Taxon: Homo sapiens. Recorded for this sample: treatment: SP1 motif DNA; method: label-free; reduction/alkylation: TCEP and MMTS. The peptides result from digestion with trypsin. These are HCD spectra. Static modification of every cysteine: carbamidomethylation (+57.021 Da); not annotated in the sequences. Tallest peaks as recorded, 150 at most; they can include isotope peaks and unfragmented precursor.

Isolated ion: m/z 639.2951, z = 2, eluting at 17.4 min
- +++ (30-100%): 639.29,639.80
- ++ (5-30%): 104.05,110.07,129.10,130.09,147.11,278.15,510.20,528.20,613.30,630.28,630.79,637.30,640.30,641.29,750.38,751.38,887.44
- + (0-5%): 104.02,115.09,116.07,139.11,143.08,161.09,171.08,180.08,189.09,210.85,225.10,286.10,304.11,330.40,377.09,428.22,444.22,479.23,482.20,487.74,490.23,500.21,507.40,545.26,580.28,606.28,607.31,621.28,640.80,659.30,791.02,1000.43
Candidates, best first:
- STN[+0.9840]SHLGTSNMK [99%]
Theoretical neutral mass: 1276.5718 Da | Share of listed intensity explained: 88% | Bonds covered: 9 of 11 | Source protein: Replication factor C subunit 1 (RFC1, P35251) | Residues: 131-142 | Protein's organism: Homo sapiens | Neutral mass: 1276.576 Da
Fragment matches:
y1 147.11
y2 278.15
y4 479.23
y5 580.28
y6 637.30
y7 750.38
y8 887.44
y8++ 444.22
y9++ 487.74
y10++ 545.26
b2 189.09
b3 304.11
b5 528.20
b6 641.29
b10 1000.43
y1-H2O 129.10
y1-NH3 130.09
b2-H2O 171.08
b3-H2O 286.10
b5-H2O 510.20
a2 161.09
a5 500.21
a6 613.30
prec-H2O++ 630.28
prec++ 639.29
int. SH 225.10
immonium M 104.05
immonium H 110.07
prec++ 13C 639.80
prec++ 13C2 640.30
prec++ 13C3 640.80
y7 13C 751.38